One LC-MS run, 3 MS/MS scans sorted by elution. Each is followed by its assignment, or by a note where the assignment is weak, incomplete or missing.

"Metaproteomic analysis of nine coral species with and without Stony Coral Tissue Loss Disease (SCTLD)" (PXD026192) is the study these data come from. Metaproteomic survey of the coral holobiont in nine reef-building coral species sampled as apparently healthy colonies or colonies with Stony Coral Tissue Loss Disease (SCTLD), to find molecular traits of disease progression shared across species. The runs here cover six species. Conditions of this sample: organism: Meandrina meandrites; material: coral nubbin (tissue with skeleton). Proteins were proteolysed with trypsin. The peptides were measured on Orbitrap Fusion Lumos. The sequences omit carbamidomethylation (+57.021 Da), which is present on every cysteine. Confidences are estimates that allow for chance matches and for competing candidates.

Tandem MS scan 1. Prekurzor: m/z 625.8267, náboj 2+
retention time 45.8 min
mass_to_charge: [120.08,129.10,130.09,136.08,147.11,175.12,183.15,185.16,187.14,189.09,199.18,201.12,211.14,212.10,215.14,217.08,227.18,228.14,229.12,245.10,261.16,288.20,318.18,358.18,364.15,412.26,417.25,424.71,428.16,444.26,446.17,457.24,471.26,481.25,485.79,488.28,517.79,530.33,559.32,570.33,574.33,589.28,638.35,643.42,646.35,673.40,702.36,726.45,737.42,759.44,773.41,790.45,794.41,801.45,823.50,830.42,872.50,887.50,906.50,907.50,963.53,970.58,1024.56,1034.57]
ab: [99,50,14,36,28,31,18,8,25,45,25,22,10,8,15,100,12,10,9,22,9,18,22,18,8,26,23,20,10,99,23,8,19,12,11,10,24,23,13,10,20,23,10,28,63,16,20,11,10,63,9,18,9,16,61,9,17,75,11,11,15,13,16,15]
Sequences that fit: {"SEFPM[Oxidation]ILVGNK": "99%"}
What each peak is:
mz,ion
217.08,b2
120.08,Imm-F
444.26,y8^2
887.50,y8
823.50,y8-64
129.10,y1-18
189.09,a2
643.42,y6
147.11,y1
412.26,y8-64^2
199.18,IL-28 internal
517.79,y9^2
530.33,y5
417.25,y4
245.10,PM[Oxidation] internal
318.18,y3
471.26,PM[Oxidation]IL internal
790.45,y7
358.18,PM[Oxidation]I internal
1034.57,y9
130.09,y1-17
970.58,y9-64
227.18,IL internal
726.45,y7-64
485.79,y9-64^2
570.33,PM[Oxidation]ILV internal
261.16,y2
364.15,b3
Likely interfering peptide: DGNGFISAAELR/2 at m/z 625.31, with y1 175.12, y2 288.20, y4 488.28, y5 559.32, y6 646.35, y7 759.44, y8 906.50, y9 963.53

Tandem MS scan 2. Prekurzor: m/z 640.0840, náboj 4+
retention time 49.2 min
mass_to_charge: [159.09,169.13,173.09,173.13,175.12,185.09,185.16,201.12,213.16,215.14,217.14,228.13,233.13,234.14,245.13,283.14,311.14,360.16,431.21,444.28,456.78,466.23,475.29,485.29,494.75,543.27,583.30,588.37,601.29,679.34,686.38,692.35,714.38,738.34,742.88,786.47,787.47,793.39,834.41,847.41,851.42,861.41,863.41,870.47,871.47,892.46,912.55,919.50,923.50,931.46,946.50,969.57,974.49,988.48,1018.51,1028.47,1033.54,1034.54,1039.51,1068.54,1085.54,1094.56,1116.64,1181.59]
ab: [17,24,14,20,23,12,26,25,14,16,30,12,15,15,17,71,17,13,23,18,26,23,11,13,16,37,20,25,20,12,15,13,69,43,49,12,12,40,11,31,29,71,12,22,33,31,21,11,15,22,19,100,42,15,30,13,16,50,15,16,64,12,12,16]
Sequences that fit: {"IMRESLMLVTALNPHIGYDNAAK": "75%", "other": "25%"}
What each peak is:
mz,ion
1085.54,y10
742.88,y14^2
738.34,y7
543.27,y10^2
217.14,a2
851.42,y8
201.12,b3^2
245.13,b2
494.75,y9^2
988.48,y9
692.35,y13^2

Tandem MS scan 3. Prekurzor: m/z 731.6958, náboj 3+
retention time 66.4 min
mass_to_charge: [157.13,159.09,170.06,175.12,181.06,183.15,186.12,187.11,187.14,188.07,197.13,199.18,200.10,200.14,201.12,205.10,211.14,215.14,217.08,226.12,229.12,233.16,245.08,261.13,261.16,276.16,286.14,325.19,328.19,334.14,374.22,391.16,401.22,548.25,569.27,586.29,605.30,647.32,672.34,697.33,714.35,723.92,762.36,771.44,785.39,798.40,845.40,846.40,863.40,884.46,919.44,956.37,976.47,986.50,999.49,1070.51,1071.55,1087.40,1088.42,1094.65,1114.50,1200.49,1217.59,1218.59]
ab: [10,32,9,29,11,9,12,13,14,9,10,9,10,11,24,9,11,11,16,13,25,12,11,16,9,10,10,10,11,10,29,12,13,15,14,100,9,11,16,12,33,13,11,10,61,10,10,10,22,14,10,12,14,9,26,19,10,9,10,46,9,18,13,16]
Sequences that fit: {"M[Oxidation]LVGMVDTIFADVAQPDQAR": "95%"}
What each peak is:
mz,ion
586.29,y5
785.39,y7
714.35,y6
175.12,y1
374.22,y3
999.49,y9
863.40,b8
1070.51,y10
217.08,DT internal
1218.59,y11 M+1
261.13,b2
548.25,b5
187.14,TI-28 internal
884.46,y8
569.27,y5-17
976.47,b9
1217.59,y11
226.12,QP internal
697.33,y6-17
762.36,b7
215.14,TI internal
334.14,FAD internal
286.14,ADV internal
200.10,AQ internal
846.40,b8-18 M+1
197.13,b2-64
845.40,b8-18